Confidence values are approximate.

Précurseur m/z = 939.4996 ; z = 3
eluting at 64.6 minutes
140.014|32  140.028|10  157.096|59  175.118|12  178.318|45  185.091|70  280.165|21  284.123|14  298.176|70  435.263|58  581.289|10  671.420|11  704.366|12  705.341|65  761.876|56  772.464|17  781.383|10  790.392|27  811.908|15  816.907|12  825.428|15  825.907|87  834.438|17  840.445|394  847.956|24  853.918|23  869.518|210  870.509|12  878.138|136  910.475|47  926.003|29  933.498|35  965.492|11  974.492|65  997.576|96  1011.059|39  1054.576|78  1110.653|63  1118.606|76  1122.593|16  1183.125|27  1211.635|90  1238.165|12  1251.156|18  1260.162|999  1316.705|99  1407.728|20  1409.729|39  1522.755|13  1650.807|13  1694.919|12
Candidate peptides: {"SPLPGEQSGLRPSTPSDLGAPTANIVVR": "99%"}
Elemental formula: C121H202N36O41
Calculated monoisotopic mass: 2815.4828 Da
Precursor mass error: -2.1 ppm
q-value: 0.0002
Observed mass: 2815.477 Da
Order not fixed by the main ion series: S1-P2, G9-L10, P12-T14, P15-D17, G19-A20, A23-V27
Peak identities:
140.014|32(none)  140.028|10(none)  157.096|59(a2)  175.118|12(y1)  178.318|45(none)  185.091|70(b2)  280.165|21(b3-18)  284.123|14(int PGE)  298.176|70(b3)  435.263|58(y8^2)  581.289|10(b6)  671.420|11(y6)  704.366|12(b14^2)  705.341|65(none)  761.876|56(none)  772.464|17(y7)  781.383|10(none)  790.392|27(none)  811.908|15(none)  816.907|12(none)  825.428|15(none)  825.907|87(none)  834.438|17(none)  840.445|394(y25^3)  847.956|24(y17^2)  853.918|23(b17^2)  869.518|210(y8)  870.509|12(none)  878.138|136(y26^3)  910.475|47(none)  926.003|29(y18^2)  933.498|35(precursor-18^3)  965.492|11(b20-18^2)  974.492|65(b20^2)  997.576|96(y10)  1011.059|39(y20^2)  1054.576|78(y21^2)  1110.653|63(y11)  1118.606|76(y22^2)  1122.593|16(b11)  1183.125|27(y23^2)  1211.635|90(y24^2)  1238.165|12(none)  1251.156|18(y25-18^2)  1260.162|999(y25^2)  1316.705|99(y26^2)  1407.728|20(b14)  1409.729|39(none)  1522.755|13(none)  1650.807|13(none)  1694.919|12(y17)

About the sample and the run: Species in the dataset: Yarrowia lipolytica and Rhodotorula toruloides. Digestion protease: trypsin. Fragmentation was done with HCD.